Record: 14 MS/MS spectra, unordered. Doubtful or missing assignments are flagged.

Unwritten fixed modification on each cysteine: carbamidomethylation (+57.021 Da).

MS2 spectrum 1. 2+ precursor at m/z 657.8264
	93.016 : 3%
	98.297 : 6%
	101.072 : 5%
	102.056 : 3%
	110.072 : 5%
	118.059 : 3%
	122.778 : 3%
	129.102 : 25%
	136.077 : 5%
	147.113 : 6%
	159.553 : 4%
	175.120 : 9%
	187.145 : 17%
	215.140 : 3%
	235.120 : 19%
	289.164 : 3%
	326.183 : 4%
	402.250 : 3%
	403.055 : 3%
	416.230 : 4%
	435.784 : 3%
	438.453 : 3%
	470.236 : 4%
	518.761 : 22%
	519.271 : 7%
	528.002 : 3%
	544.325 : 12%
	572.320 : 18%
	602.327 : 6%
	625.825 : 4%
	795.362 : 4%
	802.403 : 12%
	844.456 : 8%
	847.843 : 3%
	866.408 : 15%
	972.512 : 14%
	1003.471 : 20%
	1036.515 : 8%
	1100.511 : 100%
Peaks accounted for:
y10: 1100.511
y9: 1003.471
internal PH: 235.120
a2: 187.145
y8: 866.408
y1: 175.120
y10-CH4SO: 1036.515
imm H: 110.072
y7: 795.362
b2: 215.140
imm E: 102.056
Potential peptides:
1. TLPHAM[+15.9949]ESVTGR [90%]
Elemental formula: C54H91N17O19S | Calculated mass: 1313.6398 Da | Precursor mass error: -1.2 ppm | Precursor neutral mass: 1313.638 Da

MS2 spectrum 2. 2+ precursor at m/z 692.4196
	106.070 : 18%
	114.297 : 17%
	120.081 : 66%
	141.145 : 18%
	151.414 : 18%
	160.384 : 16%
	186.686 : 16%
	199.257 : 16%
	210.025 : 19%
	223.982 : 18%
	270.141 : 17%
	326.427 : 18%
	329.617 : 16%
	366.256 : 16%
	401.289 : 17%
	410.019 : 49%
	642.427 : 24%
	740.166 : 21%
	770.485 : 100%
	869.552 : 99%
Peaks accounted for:
y7: 770.485
y8: 869.552
y6: 642.427
y3: 401.289
Potential peptides:
1. LSNSLVQAVALLR [90%]
Elemental formula: C61H110N18O18 | Calculated mass: 1382.8245 Da | Precursor mass error: +0.1 ppm | Precursor neutral mass: 1382.825 Da

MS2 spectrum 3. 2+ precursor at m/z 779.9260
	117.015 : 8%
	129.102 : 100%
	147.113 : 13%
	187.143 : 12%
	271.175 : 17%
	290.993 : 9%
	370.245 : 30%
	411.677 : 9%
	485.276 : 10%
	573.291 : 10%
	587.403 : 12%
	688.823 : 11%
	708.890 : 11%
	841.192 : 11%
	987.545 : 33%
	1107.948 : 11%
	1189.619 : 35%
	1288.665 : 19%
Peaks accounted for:
y1-H2O: 129.102
y12: 1189.619
y10: 987.545
b4: 370.245
y13: 1288.665
b3: 271.175
y1: 147.113
y14^2: 708.890
b5: 485.276
Potential peptides:
1. AAKVDSPASVTAQSVK [90%]
Elemental formula: C66H115N19O24 | Calculated mass: 1557.8362 Da | Precursor mass error: +0.8 ppm | Precursor neutral mass: 1557.837 Da

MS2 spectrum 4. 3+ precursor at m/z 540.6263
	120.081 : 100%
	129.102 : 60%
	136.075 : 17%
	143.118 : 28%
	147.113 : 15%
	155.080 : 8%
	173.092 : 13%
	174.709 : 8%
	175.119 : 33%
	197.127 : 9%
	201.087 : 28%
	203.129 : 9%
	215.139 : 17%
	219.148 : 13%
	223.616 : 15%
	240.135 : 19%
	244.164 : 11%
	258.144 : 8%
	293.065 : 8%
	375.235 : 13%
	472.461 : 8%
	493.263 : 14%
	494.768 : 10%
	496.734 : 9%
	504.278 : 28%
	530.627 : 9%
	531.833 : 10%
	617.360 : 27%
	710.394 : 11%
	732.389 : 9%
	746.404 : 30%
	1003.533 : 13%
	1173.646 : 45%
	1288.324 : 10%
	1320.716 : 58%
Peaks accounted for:
imm F: 120.081
y11: 1320.716
y10: 1173.646
y1: 175.119
y6: 746.404
y4: 504.278
b2: 201.087
y5: 617.360
internal EK-H2O: 240.135
y3: 375.235
a2: 173.092
y8: 1003.533
y12^2: 710.394
internal EK: 258.144
Potential peptides:
1. EAVFGIEKEIEISR [99%]
Elemental formula: C72H118N18O24 | Calculated mass: 1618.8566 Da | Precursor mass error: +0.3 ppm | Precursor neutral mass: 1618.857 Da

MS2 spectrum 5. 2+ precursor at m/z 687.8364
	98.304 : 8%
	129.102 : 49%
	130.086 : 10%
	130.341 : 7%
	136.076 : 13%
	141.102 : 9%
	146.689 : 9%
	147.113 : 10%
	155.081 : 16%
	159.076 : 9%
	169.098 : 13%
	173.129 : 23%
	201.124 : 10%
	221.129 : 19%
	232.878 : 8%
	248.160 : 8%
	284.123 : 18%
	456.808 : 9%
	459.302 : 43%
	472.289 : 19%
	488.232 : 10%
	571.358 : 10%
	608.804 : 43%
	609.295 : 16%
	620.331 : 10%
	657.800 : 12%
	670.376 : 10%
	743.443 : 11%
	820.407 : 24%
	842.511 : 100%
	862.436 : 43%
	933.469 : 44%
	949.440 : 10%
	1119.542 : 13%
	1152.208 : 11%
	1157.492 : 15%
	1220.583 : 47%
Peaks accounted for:
y1-H2O: 129.102
y9: 933.469
y12^2: 608.804
y8: 862.436
internal PGE: 284.123
y11: 1119.542
y1: 147.113
y5: 620.331
y1-NH3: 130.086
b2: 159.076
Potential peptides:
1. TGPGEAGGQSWTVK [90%]
Elemental formula: C59H91N17O21 | Calculated mass: 1373.6575 Da | Precursor mass error: +0.5 ppm | Precursor neutral mass: 1373.658 Da

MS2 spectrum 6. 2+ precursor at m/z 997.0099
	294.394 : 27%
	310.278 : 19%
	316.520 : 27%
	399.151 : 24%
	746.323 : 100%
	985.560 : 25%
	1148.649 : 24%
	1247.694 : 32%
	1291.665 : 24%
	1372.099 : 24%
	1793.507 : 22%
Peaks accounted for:
y6: 746.323
b11: 1247.694
b10: 1148.649
Potential peptides:
1. [-17.0265]-QPVDRLLEITVNNNDRN [60%]
2. none of these [40%]
Precursor neutral mass: 1992.005 Da

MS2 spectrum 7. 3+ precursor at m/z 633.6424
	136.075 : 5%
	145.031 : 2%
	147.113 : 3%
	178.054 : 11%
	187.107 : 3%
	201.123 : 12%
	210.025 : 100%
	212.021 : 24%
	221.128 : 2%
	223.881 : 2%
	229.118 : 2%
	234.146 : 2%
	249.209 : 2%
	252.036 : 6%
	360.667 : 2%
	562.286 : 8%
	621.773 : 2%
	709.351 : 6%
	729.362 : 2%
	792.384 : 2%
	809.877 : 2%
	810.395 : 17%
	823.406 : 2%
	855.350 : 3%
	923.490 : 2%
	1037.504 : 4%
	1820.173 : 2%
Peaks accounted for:
y8: 810.395
y6: 562.286
y7: 709.351
imm Y: 136.075
y1: 147.113
y9: 923.490
y2: 234.146
y8-H2O: 792.384
Potential peptides:
1. QIEEYGGQAITFGGDVSK [90%]
Elemental formula: C83H127N21O30 | Calculated mass: 1897.9058 Da | Precursor mass error: -0.2 ppm | Precursor neutral mass: 1897.905 Da

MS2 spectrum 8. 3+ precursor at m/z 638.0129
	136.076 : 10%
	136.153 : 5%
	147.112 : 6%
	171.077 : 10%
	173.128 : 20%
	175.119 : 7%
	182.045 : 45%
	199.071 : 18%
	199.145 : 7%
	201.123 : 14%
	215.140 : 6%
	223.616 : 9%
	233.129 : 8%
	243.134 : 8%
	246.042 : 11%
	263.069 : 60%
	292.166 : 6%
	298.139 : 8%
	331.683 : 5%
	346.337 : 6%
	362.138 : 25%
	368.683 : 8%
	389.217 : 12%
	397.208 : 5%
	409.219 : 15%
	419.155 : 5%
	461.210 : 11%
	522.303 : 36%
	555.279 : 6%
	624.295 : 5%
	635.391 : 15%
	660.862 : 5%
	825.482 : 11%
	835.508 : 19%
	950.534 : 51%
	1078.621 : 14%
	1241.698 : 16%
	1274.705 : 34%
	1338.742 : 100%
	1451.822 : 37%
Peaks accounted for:
y11: 1338.742
b2: 263.069
y8: 950.534
y12: 1451.822
y4: 522.303
b3: 362.138
internal SL-CO: 173.128
y7: 835.508
b2-CH4SO: 199.071
y10: 1241.698
y5: 635.391
y3: 409.219
internal SL: 201.123
y9: 1078.621
internal PYK: 389.217
b4: 461.210
y14^2: 825.482
imm Y: 136.076
b3-CH4SO: 298.139
internal VV: 199.145
y1: 175.119
internal YK: 292.166
y11-H2O^2: 660.862
b4-CH4SO: 397.208
Potential peptides:
1. DM[+15.9949]VVLPYKDSLLLFSR [99%]
Elemental formula: C88H142N20O25S | Calculated mass: 1911.0176 Da | Precursor mass error: -0.4 ppm | Precursor neutral mass: 1911.017 Da

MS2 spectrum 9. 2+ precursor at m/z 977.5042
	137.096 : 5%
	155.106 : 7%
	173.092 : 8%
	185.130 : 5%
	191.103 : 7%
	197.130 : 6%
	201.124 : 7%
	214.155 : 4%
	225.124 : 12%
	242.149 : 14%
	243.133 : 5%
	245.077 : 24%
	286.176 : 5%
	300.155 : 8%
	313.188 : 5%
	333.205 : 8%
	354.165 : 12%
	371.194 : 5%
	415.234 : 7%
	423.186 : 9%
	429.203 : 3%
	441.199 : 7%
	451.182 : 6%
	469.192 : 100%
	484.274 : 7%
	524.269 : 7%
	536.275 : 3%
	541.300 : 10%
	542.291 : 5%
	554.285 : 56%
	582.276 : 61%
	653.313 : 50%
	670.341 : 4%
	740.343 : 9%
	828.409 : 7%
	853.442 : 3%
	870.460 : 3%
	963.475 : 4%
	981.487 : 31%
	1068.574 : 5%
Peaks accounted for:
b4: 469.192
b5: 582.276
a5: 554.285
b6: 653.313
b9: 981.487
internal ED: 245.077
internal QL: 242.149
b3: 354.165
b2: 225.124
b7: 740.343
y2-H2O: 173.092
internal DIA: 300.155
internal QLEL: 484.274
y2: 191.103
a4: 441.199
a2: 197.130
b4-H2O: 451.182
y3-H2O: 286.176
internal IA: 185.130
internal QLE: 371.194
internal LE: 243.133
internal QLA: 313.188
internal QL-CO: 214.155
b9-H2O: 963.475
Potential peptides:
1. [-17.0265]-QLEDIASQLELGEIQLAT [90%]
Elemental formula: C85H140N20O32 | Calculated mass: 1952.9943 Da | Precursor mass error: -0.2 ppm | Protein's organism: Arabidopsis thaliana | Precursor neutral mass: 1952.994 Da

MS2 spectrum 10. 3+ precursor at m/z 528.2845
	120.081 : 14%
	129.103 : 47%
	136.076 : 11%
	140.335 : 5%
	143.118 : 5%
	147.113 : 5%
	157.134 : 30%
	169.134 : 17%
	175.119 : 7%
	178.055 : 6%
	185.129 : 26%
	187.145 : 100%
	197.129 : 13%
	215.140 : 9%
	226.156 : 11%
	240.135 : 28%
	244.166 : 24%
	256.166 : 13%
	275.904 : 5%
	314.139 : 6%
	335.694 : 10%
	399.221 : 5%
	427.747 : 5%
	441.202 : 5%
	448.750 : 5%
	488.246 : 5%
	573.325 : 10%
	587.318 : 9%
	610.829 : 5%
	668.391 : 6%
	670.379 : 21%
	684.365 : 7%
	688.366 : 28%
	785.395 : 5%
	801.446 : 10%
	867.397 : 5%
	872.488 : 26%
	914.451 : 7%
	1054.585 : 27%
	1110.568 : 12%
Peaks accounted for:
a2: 187.145
y1-H2O: 129.103
y2: 244.166
y6: 670.379
b2-H2O: 197.129
y10: 1110.568
y2-H2O: 226.156
y5: 573.325
y6^2: 335.694
b2: 215.140
y8: 914.451
y12^2: 684.365
b6: 668.391
y11-H2O^2: 610.829
internal PVED: 441.202
y7: 785.395
y1: 147.113
b7^2: 399.221
Potential peptides:
1. TIEKPVEDPSELPK selected as M+1 [90%]
Elemental formula: C70H116N16O25 | Calculated mass: 1580.8298 Da | Precursor neutral mass: 1581.832 Da (M+1 peak)

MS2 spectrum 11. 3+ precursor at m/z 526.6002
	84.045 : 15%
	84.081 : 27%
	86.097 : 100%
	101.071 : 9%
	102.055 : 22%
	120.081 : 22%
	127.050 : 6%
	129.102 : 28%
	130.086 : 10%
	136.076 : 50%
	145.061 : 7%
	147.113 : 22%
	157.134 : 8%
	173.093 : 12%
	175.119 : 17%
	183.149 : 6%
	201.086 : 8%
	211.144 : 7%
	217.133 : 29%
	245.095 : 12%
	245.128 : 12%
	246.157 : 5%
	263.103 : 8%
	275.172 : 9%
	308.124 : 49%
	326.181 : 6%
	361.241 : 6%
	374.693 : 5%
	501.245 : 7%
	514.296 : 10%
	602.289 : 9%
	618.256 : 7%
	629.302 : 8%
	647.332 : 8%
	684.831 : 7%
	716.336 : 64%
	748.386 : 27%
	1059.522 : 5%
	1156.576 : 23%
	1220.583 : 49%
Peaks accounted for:
imm L/I: 86.097
b13^2: 716.336
y11: 1220.583
internal PF-CO: 217.133
y1-H2O: 129.102
imm K-NH3: 84.081
y7: 748.386
y11-CH4SO: 1156.576
imm F: 120.081
y1: 147.113
imm E: 102.055
imm E-H2O: 84.045
internal PM[+15.9949]: 245.095
internal PF: 245.128
y1-NH3: 130.086
y5-H2O: 514.296
y3: 275.172
b5: 602.289
y6: 647.332
b2: 211.144
internal PFPM[+15.9949]E: 618.256
a2: 183.149
y7^2: 374.693
Potential peptides:
1. IPFPM[+15.9949]EVTDEKGAK [99%]
Elemental formula: C70H112N16O23S | Calculated mass: 1576.7807 Da | Precursor mass error: -1.2 ppm | Precursor neutral mass: 1576.779 Da

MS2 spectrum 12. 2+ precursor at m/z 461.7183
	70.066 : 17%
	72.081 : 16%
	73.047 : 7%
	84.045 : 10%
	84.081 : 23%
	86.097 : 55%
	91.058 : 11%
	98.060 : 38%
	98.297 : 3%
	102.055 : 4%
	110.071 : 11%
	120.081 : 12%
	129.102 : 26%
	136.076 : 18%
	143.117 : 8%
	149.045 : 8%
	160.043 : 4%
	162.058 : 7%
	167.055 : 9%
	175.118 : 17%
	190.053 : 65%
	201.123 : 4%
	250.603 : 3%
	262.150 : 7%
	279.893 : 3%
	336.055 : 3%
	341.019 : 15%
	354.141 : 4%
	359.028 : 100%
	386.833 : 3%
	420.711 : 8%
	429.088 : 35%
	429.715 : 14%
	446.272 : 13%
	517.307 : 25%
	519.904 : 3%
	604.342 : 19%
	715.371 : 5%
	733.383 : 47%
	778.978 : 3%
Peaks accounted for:
b1: 190.053
imm L/I: 86.097
y7: 733.383
y5: 517.307
y6: 604.342
y1: 175.118
prec-CH4SO^2: 429.715
y4: 446.272
imm E-H2O: 84.045
y2: 262.150
a1: 162.058
y7-H2O: 715.371
imm E: 102.055
Potential peptides:
1. [+42.0106]-M[+15.9949]ESAALSR [99%]
Elemental formula: C36H63N11O15S | Calculated mass: 921.4226 Da | Precursor mass error: -0.6 ppm | Precursor neutral mass: 921.422 Da

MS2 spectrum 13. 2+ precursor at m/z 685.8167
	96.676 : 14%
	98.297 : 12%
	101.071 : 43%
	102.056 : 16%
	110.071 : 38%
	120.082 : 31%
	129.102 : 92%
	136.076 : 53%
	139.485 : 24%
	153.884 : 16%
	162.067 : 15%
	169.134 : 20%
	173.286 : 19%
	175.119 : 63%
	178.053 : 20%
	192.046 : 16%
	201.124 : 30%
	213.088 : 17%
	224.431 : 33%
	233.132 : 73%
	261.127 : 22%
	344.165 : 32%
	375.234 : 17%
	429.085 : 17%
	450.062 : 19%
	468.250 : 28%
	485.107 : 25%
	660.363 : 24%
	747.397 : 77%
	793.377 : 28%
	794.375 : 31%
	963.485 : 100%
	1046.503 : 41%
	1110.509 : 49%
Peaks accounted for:
y7: 747.397
a2: 233.132
y1: 175.119
y10: 1110.509
y10-CH4SO: 1046.503
b3-CH4SO: 344.165
y6: 660.363
b2: 261.127
y3: 375.234
imm E: 102.056
Potential peptides:
1. M[+15.9949]LM[+15.9949]SESGIDLSR [99%]
Elemental formula: C54H95N15O22S2 | Calculated mass: 1369.6218 Da | Precursor mass error: -2.1 ppm | Precursor neutral mass: 1369.619 Da

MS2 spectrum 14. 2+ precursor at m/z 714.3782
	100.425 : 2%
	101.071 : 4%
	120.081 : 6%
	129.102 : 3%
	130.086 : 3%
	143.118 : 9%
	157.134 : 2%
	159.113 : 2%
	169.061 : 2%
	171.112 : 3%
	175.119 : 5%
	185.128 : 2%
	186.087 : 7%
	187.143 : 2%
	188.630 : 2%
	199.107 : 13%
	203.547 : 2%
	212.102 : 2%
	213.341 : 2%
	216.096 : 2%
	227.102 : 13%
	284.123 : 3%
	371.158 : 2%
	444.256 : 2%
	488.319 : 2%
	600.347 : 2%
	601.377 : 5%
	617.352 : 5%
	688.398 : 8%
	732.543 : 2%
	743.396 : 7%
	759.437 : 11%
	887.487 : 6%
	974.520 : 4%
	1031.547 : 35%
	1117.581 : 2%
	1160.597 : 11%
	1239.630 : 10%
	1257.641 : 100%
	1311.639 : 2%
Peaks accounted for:
y12: 1257.641
y10: 1031.547
internal PE: 227.102
internal PE-CO: 199.107
y7: 759.437
y11: 1160.597
y12-H2O: 1239.630
a2: 143.118
y6: 688.398
y8: 887.487
y5: 617.352
y1: 175.119
y9: 974.520
imm Q: 101.071
b2: 171.112
internal PEG: 284.123
y4: 488.319
internal PEGS: 371.158
internal SQ: 216.096
y8^2: 444.256
Potential peptides:
1. AVPEGSQAAESLLR [99%]
Elemental formula: C60H102N18O22 | Calculated mass: 1426.7416 Da | Precursor mass error: +0.2 ppm | Protein's organism: Arabidopsis thaliana | Precursor neutral mass: 1426.742 Da

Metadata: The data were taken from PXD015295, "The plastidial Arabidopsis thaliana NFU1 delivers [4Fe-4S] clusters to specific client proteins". The sample comes from Arabidopsis thaliana. Proteins were cut into peptides with trypsin. MS used: Q Exactive. These are deconvoluted peaks, so an ion of higher charge, the precursor included, can appear at its 1+ m/z.